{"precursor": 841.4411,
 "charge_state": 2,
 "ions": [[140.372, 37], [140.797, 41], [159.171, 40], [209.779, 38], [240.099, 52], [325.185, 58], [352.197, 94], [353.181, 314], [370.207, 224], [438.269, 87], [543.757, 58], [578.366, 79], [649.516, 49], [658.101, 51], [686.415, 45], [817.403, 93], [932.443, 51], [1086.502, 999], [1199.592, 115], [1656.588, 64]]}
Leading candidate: QQLIIPGN[Deamidated]NAEEVQK (moderate, 80%); alternatively QQLIIPGNN[Deamidated]AEEVQK (very low, 5%)
Protein match: Acetyl-CoA carboxylase (pod-2, H2L0M0)
Location: 1300-1314
Measured neutral mass: 1680.868 Da
Ion assignments for the leading candidate:
  240.099 b2-NH3
  352.197 b3-H2O
  353.181 b3-NH3
  370.207 b3
  543.757 y10^2
  578.366 b5-H2O
  817.403 y7
  932.443 y8
  1086.502 y10
  1199.592 y11

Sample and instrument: The sample derives from Caenorhabditis elegans. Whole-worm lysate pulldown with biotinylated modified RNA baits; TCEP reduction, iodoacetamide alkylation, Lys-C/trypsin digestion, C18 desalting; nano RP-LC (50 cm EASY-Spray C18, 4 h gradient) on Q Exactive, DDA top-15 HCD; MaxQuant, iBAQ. Conditions of this sample: material: whole worm lysate, RNA bait pulldown; time: gravid adult; medium: NGM plates with E. coli HB101. The digesting enzyme was trypsin. These spectra were measured on Q Exactive. Peaks come from MaxQuant's processed lists, in which most multiply charged fragments are given as 1+.